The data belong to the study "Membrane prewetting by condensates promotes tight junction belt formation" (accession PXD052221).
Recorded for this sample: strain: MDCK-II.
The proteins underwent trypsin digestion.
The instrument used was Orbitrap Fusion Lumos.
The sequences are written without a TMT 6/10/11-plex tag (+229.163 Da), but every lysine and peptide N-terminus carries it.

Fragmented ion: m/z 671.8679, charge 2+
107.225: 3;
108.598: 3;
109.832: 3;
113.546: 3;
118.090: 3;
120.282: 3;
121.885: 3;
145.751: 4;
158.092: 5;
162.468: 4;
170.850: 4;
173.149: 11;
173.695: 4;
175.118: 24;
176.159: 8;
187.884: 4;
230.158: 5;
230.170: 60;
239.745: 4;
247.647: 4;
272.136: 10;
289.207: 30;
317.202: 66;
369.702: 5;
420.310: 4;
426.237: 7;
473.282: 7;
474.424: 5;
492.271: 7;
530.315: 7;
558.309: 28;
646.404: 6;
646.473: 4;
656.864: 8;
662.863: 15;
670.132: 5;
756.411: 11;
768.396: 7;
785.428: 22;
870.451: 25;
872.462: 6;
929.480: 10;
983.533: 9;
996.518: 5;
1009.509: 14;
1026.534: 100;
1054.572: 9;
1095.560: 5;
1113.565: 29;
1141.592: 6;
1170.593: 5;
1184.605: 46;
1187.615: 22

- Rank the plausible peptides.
  SPGSPTNLANR (0.99)

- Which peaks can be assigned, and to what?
  175.118 is y(1), 473.282 is y(4), 785.428 is y(7), 872.462 is y(8), 929.480 is y(9), 1026.534 is y(10), 317.202 is b(1), 558.309 is b(4), 756.411 is b(6), 870.451 is b(7), 983.533 is b(8), 1054.572 is b(9), 158.092 is y(1)-17, 272.136 is y(2)-17, 768.396 is y(7)-17, 1009.509 is y(10)-17, 289.207 is a(1), 530.315 is a(4), 662.863 is p-18^2, 426.237 is int(PTNL), 230.170 is intact tag

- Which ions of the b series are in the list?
  b1, b4, b6, b7, b8 and b9.